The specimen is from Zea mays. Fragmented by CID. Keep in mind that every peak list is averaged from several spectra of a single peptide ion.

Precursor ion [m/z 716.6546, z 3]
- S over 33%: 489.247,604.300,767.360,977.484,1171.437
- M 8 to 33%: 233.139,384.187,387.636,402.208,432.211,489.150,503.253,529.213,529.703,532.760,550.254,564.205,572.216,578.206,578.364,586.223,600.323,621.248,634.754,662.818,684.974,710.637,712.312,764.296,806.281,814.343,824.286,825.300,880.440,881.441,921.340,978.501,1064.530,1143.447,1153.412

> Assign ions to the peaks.
m/z 432.21: y(3)+
m/z 503.25: y(4)+
m/z 604.30: y(5)+
m/z 767.36: y(6)+
m/z 384.19: y(6)++
m/z 880.44: y(7)+
m/z 977.48: y(8)+
m/z 489.25: y(8)++
m/z 1064.53: y(9)+
m/z 532.76: y(9)++
m/z 662.82: y(11)++
m/z 824.29: b(6)+
m/z 921.34: b(7)+
m/z 1171.44: b(9)+
m/z 586.22: b(9)++
m/z 634.75: b(10)++
m/z 806.28: b(6)-H2O+
m/z 1153.41: b(9)-H2O+
m/z 814.34: b(13)-H2O++
m/z 1143.45: a(9)+
m/z 710.64: precursor-H2O+++
m/z 825.30: b(6)+ isotope
m/z 978.50: y(8)+ isotope

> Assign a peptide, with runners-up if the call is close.
FTC[Carbamidomethyl]HYDPYSPLYTAQER
Assignment confidence: 99%
Other possibilities: n/a